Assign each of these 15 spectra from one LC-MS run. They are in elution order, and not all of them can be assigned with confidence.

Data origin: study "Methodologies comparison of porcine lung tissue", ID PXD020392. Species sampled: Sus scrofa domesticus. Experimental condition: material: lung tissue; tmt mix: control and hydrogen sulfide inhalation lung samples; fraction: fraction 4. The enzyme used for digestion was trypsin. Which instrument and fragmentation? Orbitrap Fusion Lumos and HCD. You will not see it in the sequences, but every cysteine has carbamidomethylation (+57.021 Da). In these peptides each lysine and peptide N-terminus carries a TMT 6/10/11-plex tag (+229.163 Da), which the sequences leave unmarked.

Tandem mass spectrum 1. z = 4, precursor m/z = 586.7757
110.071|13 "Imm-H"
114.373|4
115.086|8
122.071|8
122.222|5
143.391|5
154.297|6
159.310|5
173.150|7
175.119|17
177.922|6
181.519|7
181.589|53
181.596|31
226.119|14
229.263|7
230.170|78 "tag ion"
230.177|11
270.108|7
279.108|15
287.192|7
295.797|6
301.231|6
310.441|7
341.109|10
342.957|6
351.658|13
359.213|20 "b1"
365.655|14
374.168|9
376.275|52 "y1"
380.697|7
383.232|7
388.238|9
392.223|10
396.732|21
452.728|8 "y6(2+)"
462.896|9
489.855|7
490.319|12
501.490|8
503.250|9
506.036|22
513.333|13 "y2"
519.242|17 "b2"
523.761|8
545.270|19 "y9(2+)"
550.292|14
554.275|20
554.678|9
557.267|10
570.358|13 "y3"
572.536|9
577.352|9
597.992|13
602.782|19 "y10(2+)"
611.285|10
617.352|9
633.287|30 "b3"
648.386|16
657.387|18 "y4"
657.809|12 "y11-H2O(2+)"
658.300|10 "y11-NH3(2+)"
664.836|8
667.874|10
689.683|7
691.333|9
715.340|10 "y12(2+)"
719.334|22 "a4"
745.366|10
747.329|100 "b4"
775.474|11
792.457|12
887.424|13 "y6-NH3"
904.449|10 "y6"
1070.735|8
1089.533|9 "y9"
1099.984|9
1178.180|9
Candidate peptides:
* ECNNPAPQN(+0.98)GGASCSGHK	good, 90%

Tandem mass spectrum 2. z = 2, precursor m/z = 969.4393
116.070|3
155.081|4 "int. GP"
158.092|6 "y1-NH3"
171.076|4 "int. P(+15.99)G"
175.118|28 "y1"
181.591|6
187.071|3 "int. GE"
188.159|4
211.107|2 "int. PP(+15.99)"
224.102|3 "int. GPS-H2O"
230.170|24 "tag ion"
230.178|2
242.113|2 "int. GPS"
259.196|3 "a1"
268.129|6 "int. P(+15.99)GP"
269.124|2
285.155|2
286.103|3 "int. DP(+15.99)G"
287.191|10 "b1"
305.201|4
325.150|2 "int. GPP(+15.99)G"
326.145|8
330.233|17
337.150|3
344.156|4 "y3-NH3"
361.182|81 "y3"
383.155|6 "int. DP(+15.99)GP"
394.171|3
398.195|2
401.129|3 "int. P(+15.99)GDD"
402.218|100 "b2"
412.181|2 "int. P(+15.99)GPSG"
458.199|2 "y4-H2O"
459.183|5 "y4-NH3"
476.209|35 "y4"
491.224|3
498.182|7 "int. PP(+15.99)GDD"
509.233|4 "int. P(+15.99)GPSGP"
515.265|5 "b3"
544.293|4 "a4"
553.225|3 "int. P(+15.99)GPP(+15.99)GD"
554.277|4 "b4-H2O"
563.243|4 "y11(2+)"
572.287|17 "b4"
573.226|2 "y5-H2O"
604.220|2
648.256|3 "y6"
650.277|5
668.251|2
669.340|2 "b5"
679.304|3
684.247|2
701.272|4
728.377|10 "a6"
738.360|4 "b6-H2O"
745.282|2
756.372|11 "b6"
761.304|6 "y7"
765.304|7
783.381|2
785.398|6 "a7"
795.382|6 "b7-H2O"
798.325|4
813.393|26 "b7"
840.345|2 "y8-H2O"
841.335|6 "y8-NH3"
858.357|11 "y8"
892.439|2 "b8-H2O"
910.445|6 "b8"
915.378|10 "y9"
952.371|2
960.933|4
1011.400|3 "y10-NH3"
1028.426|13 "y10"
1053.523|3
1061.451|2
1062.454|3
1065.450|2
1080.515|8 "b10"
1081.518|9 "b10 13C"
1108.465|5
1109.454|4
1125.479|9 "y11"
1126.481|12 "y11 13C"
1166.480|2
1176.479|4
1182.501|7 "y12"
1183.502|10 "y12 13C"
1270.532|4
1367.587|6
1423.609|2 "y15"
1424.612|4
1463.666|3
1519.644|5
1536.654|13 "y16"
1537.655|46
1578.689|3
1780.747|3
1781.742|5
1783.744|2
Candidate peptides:
* GDP(+15.99)GPSGPP(+15.99)GPP(+15.99)GDDGER	good, 90%

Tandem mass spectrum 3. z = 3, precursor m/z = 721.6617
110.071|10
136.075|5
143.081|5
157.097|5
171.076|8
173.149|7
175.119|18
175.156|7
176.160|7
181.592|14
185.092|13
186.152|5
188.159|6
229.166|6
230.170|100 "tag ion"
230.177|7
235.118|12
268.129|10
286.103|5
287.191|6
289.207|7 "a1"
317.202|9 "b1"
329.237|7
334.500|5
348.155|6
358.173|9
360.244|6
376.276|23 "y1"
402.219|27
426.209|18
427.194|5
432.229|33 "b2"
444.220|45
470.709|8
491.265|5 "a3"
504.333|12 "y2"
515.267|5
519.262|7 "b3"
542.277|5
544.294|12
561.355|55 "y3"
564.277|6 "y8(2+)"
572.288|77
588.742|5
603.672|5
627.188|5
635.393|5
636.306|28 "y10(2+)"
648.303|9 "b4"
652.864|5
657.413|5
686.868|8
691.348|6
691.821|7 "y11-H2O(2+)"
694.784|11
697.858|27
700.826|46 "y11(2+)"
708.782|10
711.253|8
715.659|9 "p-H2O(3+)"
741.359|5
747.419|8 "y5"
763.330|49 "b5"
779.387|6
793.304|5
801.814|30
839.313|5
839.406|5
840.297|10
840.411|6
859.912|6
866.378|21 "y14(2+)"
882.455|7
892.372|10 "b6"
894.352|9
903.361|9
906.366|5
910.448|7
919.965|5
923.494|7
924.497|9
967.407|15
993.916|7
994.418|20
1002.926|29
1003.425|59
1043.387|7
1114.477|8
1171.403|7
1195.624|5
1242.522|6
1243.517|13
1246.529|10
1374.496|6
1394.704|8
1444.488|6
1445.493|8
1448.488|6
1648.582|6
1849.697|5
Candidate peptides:
* SDSEDEGSTQEADGQK with a sodium ion in place of a proton (+21.982 Da) (unlocalised)	good, 90%

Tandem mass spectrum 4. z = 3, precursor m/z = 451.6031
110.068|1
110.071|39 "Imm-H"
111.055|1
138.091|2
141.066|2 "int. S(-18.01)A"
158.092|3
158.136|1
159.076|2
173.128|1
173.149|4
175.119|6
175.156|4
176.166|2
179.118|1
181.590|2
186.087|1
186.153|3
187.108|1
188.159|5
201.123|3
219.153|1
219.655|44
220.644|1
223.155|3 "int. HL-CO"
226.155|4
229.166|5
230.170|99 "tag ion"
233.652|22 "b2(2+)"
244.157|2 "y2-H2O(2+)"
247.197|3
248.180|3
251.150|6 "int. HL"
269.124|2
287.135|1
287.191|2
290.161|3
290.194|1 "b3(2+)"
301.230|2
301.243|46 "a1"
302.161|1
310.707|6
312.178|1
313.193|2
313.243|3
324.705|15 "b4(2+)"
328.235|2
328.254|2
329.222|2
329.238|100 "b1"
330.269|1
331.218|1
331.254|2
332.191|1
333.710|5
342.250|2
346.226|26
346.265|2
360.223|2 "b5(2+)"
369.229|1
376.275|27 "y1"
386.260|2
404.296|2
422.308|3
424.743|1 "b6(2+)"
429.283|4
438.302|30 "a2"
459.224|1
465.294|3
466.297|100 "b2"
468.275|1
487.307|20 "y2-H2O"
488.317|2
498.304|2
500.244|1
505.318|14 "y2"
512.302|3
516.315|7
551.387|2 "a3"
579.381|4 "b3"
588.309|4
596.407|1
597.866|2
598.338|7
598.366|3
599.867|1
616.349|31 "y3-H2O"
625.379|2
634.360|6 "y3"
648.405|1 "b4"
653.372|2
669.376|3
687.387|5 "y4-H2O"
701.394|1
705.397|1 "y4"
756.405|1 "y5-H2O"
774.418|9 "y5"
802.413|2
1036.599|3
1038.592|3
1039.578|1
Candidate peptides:
* VHLS(-18.01)AEEK	tentative, 50%
* VHLSAE(-18.01)EK	tentative, 40%
Too few site-determining ions to place the modification firmly.

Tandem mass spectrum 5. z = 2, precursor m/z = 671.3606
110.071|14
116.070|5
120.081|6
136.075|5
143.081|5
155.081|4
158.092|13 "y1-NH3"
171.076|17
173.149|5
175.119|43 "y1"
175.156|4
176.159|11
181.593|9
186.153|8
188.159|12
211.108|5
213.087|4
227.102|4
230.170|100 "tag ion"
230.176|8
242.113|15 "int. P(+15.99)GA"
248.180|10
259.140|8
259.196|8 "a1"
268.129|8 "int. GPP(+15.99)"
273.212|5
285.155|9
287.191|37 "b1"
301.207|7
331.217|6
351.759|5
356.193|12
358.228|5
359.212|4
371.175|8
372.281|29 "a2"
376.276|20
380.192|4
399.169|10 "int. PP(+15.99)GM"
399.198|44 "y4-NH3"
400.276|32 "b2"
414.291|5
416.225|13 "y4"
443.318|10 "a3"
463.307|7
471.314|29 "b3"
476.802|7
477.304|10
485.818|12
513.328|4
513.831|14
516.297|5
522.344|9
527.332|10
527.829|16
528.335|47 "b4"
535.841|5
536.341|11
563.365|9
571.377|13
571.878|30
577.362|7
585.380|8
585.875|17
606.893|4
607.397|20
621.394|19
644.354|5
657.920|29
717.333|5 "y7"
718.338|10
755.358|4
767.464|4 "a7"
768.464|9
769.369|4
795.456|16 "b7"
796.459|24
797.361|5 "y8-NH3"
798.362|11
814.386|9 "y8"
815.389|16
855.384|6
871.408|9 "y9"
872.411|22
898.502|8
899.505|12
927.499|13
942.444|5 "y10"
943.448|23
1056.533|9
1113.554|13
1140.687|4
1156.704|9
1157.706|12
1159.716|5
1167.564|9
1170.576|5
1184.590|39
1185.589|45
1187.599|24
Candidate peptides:
* GLAGPP(+15.99)GMP(+15.99)GAR	fair, 70%

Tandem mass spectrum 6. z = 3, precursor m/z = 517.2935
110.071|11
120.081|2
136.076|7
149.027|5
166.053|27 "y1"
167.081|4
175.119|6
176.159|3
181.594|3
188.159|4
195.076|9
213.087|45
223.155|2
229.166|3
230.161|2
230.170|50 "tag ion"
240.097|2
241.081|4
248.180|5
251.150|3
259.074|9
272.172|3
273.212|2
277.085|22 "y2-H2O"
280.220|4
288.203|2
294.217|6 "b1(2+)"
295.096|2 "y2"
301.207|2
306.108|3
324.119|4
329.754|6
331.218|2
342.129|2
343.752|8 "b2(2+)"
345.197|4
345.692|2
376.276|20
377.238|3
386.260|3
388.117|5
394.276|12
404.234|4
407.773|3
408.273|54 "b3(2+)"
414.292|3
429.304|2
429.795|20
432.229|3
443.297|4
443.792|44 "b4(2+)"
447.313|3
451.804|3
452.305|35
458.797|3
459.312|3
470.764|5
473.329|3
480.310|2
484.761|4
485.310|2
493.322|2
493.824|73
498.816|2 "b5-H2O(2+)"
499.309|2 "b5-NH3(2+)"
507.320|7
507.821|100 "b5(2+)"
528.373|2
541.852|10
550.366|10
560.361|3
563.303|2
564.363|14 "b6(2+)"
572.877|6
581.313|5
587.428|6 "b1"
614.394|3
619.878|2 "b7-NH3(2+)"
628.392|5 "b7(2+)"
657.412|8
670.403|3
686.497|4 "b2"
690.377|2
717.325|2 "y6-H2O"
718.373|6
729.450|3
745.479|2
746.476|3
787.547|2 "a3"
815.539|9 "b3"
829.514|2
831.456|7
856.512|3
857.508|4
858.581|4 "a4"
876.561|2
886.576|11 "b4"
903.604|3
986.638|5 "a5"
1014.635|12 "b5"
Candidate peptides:
* KVEAQLQEM(+15.99)	firm, 99%

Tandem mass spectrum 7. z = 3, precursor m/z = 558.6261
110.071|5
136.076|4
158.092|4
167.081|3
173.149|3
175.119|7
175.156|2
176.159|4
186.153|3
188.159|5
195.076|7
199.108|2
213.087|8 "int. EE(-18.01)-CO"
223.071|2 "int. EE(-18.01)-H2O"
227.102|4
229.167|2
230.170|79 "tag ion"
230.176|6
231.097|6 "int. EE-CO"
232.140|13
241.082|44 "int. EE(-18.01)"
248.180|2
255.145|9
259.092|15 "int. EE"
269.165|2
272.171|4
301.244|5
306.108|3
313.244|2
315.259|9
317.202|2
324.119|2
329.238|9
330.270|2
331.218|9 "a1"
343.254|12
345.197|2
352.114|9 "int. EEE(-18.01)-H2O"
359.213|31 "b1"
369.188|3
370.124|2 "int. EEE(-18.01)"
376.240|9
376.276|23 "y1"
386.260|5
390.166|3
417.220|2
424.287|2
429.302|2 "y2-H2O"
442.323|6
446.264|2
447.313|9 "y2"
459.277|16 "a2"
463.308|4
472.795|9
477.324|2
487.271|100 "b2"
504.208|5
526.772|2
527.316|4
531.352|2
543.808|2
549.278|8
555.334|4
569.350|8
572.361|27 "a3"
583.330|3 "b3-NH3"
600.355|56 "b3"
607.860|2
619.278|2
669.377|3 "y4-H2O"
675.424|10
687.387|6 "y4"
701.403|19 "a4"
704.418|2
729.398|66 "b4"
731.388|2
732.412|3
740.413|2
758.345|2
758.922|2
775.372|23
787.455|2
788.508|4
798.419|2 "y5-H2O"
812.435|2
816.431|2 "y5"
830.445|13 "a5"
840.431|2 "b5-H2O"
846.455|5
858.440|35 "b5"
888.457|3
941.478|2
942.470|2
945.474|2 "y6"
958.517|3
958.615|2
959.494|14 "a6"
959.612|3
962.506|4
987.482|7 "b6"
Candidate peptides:
* EQLEEEE(-18.01)EAK	tentative, 45%
* EQLEEEEE(-18.01)AK	tentative, 45%
Too few site-determining ions to place the modification firmly.

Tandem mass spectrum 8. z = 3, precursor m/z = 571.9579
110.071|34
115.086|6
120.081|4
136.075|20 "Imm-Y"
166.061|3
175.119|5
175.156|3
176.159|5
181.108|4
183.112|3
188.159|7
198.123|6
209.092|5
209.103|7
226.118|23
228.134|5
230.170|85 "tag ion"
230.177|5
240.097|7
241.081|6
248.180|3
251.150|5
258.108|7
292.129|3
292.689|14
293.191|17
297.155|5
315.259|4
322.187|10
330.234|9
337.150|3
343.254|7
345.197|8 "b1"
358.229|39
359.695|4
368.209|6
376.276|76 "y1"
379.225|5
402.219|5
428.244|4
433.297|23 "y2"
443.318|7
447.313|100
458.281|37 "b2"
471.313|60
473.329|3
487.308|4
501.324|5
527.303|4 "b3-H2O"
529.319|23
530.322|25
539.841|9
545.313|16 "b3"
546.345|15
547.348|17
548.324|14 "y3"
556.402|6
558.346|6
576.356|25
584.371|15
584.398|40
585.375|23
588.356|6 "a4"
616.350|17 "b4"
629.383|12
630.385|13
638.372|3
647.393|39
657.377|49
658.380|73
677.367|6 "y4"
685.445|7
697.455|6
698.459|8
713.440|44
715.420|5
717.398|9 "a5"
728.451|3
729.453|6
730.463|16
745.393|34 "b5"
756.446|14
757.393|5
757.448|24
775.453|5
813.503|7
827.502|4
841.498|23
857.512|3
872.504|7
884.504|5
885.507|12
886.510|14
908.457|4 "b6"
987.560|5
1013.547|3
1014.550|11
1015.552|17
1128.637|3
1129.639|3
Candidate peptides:
* DLSAEYEEN(+0.98)GK	good, 90%

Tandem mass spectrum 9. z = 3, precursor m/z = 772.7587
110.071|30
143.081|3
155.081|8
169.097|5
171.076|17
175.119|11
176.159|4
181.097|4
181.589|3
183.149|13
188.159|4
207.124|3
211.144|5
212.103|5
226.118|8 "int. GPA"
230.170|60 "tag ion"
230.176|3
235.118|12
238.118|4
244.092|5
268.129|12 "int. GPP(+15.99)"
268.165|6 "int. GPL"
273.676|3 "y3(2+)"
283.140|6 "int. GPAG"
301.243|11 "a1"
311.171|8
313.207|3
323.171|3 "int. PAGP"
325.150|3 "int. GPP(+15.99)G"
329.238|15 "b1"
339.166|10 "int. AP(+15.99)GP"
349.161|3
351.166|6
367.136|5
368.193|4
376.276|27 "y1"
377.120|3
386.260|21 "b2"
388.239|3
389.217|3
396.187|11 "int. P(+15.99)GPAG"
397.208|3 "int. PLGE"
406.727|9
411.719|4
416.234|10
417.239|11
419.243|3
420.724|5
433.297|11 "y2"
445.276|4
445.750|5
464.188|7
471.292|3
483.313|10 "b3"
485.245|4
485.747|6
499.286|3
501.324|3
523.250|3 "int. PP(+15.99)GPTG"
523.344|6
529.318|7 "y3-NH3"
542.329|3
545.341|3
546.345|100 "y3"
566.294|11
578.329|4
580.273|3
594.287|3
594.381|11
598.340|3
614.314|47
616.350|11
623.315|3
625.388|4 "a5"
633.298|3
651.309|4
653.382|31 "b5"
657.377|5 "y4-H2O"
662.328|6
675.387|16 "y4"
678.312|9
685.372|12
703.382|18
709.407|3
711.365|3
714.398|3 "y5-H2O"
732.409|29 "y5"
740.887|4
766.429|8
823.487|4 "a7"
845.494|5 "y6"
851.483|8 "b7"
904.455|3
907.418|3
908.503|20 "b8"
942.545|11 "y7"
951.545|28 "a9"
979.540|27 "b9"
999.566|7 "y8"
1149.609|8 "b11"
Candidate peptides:
* VGPP(+15.99)GPTGAP(+15.99)GPAGPLGEP(+15.99)GK	fair, 70%

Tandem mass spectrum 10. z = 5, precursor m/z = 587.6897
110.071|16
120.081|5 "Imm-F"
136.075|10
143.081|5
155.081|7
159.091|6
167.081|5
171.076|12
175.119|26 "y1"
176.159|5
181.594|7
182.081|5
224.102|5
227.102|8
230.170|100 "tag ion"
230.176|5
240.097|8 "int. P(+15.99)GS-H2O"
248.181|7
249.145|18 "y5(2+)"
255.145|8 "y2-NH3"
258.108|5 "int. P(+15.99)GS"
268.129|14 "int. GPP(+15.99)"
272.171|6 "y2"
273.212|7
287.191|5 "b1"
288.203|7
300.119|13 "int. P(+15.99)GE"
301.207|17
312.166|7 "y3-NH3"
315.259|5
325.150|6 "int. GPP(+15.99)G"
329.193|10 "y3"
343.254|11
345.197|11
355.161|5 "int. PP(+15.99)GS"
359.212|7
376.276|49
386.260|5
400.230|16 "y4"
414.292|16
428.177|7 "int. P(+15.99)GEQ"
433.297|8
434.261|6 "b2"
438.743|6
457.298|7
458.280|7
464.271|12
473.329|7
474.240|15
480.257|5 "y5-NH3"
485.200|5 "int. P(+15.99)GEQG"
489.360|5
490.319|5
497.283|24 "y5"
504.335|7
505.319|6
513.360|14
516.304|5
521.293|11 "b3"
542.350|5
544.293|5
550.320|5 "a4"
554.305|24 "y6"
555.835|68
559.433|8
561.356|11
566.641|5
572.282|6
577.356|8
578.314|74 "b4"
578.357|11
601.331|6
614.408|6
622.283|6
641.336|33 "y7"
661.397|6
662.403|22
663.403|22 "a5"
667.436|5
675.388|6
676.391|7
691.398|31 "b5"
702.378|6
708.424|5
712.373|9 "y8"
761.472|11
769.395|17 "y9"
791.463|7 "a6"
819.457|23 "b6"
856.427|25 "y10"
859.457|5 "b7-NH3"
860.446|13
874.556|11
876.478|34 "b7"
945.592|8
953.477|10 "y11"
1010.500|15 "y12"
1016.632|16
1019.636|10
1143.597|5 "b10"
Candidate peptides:
* GFSGLQGPP(+15.99)GPP(+15.99)GSP(+15.99)GEQGPSGASGPAGPR	tentative, 60%

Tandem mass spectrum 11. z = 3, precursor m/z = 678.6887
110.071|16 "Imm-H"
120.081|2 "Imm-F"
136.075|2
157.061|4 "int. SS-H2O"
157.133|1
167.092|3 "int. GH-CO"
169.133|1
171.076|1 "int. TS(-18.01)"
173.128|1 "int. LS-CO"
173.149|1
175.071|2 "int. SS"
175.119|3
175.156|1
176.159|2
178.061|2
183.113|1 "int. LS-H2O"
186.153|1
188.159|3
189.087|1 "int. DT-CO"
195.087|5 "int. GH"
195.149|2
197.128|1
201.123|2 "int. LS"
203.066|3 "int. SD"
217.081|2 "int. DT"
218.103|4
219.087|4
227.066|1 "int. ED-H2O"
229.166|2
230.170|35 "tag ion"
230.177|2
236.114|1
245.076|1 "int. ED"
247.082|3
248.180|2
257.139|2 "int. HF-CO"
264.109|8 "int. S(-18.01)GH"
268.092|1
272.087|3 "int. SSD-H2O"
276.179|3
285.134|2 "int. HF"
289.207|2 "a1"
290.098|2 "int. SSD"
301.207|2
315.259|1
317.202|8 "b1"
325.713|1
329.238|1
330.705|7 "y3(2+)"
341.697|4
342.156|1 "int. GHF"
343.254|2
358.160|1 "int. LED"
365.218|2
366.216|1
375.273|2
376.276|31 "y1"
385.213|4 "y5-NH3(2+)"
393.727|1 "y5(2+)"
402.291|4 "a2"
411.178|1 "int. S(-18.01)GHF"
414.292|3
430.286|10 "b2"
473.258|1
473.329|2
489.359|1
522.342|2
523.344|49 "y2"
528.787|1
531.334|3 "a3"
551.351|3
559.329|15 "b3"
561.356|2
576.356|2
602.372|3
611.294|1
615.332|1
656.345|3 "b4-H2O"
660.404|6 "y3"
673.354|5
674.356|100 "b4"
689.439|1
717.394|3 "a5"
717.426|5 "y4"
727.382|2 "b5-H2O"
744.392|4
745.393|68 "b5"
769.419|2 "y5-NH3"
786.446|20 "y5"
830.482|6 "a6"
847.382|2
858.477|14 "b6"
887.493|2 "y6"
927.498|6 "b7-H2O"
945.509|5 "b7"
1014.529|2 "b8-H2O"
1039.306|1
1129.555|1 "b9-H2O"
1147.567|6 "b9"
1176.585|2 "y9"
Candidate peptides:
* SLEDALSSDTS(-18.01)GHFK	good, 90%

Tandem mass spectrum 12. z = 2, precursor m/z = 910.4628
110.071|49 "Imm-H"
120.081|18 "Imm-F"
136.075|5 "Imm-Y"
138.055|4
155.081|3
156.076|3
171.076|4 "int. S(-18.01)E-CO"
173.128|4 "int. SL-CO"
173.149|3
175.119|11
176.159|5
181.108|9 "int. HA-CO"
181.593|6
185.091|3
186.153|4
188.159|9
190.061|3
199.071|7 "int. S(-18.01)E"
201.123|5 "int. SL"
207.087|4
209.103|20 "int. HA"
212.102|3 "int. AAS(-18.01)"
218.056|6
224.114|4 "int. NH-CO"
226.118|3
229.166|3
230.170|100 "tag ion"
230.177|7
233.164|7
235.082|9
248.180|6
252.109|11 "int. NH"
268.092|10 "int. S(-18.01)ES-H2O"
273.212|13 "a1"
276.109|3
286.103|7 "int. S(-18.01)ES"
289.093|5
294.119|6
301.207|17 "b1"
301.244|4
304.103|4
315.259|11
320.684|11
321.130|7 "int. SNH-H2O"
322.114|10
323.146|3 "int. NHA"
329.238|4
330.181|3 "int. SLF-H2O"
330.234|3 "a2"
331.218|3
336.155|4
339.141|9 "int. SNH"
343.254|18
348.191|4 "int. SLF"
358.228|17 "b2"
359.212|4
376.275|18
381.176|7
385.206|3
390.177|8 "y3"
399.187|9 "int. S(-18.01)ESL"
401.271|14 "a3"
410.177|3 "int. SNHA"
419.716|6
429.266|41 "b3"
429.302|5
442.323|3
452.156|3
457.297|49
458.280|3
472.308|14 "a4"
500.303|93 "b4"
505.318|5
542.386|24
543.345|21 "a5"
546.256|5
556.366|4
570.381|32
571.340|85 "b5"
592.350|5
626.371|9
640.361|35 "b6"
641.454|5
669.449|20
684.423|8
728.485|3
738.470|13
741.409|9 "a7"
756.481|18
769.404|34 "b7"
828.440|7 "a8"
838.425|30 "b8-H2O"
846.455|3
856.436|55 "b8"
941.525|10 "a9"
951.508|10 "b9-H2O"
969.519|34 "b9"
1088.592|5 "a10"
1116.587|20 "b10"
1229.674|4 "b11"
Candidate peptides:
* AGAAAS(-18.01)ESLFISNHAY	good, 85%

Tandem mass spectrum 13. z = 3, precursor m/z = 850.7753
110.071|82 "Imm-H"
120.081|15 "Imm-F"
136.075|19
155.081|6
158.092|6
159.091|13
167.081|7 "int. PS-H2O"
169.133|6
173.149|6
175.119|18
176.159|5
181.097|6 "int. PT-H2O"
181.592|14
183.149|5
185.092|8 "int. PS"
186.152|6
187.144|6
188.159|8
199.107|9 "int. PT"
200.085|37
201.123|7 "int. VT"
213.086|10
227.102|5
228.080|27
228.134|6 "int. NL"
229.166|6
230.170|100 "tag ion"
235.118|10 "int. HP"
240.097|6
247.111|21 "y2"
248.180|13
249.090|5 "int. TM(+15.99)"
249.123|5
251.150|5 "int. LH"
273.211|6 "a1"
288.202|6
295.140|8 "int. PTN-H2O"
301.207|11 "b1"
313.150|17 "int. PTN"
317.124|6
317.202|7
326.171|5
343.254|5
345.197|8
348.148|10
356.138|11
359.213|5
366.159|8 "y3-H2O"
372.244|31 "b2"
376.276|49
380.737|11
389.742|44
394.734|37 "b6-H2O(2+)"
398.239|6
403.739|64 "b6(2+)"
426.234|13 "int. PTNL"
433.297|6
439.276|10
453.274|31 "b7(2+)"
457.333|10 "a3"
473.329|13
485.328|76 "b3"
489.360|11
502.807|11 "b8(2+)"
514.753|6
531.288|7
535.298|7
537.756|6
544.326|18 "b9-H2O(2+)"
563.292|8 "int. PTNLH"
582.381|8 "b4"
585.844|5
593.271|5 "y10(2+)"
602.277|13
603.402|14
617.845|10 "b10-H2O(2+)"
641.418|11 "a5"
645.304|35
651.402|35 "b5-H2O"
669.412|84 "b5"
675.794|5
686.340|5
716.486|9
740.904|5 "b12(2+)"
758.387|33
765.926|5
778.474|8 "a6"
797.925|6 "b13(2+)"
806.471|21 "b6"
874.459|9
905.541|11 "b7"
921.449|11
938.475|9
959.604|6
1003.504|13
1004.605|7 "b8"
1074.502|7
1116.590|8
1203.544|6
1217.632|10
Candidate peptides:
* AALPSHVVTM(+15.99)LDNFPTNLHPM	firm, 99%

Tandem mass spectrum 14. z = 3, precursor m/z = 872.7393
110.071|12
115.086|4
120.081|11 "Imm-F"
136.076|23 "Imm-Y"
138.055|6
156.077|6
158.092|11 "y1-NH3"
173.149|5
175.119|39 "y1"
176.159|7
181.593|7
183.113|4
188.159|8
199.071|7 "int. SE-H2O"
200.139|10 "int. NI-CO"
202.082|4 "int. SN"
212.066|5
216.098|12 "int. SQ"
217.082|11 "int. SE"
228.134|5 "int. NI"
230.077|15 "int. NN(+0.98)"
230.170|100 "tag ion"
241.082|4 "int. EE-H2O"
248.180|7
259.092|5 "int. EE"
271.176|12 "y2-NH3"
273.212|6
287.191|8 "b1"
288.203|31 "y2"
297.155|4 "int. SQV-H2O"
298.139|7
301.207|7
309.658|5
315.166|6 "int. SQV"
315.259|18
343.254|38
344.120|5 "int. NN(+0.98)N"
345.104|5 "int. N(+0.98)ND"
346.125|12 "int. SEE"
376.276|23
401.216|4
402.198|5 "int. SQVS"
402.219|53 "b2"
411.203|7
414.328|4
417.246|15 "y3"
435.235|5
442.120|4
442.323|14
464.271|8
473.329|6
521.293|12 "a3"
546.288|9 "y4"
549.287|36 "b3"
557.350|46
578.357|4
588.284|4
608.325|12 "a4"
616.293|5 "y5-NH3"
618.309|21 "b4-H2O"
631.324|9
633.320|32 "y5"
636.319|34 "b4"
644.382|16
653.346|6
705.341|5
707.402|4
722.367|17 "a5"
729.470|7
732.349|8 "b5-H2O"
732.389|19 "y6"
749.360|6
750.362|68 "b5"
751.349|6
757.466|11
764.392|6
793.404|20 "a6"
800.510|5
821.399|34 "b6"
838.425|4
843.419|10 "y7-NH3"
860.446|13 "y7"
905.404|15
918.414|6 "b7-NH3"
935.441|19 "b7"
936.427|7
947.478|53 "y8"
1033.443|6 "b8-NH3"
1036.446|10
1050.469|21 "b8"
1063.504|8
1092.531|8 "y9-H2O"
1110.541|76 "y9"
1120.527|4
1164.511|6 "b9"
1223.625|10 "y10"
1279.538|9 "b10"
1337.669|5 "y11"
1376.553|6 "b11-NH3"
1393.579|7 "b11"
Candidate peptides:
* GDFSNANN(+0.98)NDNIYSQVSEELR	good, 85%
* GDFSNAN(+0.98)NNDNIYSQVSEELR	speculative, 10%
Too few site-determining ions to place the modification firmly.

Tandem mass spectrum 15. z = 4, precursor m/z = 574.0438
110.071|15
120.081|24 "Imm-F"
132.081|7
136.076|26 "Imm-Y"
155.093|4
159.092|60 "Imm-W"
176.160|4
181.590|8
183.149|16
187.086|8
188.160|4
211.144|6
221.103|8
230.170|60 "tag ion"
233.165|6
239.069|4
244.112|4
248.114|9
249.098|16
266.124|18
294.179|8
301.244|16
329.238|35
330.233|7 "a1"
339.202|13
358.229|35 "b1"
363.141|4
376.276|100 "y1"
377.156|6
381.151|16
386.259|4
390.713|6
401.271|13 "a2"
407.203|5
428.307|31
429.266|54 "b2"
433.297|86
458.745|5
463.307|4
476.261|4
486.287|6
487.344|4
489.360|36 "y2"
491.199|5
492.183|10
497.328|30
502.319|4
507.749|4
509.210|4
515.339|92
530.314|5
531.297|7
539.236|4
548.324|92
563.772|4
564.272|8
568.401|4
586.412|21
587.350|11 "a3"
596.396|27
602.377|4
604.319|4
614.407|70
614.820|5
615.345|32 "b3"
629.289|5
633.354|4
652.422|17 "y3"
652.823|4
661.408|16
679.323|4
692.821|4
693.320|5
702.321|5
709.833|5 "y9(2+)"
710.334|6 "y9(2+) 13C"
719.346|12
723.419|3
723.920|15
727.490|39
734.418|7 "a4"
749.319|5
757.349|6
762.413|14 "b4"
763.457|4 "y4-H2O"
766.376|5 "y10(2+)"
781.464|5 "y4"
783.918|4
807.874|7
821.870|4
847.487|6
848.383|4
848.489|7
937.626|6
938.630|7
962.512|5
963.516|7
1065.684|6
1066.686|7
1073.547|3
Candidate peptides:
* QAWFIDNEEQEYIK with a sodium ion in place of a proton (+21.982 Da); the site is not settled	good, 90%